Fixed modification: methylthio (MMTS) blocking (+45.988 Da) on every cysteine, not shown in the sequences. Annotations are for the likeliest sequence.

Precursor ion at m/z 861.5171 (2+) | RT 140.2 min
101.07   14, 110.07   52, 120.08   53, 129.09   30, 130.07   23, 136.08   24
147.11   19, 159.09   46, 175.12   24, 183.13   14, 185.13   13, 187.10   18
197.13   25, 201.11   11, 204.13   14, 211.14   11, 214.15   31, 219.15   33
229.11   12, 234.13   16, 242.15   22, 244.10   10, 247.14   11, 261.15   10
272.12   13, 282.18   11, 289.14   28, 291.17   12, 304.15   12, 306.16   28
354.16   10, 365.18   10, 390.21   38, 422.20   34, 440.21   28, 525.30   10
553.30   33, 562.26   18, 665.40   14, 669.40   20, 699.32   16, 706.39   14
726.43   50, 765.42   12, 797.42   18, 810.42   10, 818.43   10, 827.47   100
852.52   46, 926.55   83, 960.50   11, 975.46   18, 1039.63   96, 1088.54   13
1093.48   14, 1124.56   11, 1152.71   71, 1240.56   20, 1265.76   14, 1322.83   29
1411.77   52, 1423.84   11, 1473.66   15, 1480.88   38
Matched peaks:
y1+: 175.12
y6+: 669.40
y7+: 726.43
y8+: 827.47
y9+: 926.55
y10+: 1039.63
y11+: 1152.71
y13+: 1322.83
y14+: 1423.84
y15+: 1480.88
b2+: 242.15
b5-NH3+: 440.21
b6-NH3+: 553.30
b7-H2O+: 665.40
a1+: 101.07
a2+: 214.15
parent-H2O++: 852.52
int(LA): 185.13
Top hit: QLGTGLLLVTGPLAVNR
P(correct): 0.99
Elemental formula: C77H136N22O22
Calculated monoisotopic mass: 1721.0200 Da
Precursor mass error: -0.2 ppm
Matched intensity: 44%
Cleavages seen: 10 of 16
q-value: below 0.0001
Neutral mass: 1721.020 Da
Order not shown by the fragments: Q1-L2, G5-L6, P12-N16

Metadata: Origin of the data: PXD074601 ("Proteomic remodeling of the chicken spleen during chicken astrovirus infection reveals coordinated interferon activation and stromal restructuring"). The sample was taken from Gallus gallus. Recorded for this sample: strain: specific-pathogen-free White Leghorn; material: spleen; time: 4 days post-infection. The protease used was trypsin. The spectra were recorded on Q Exactive.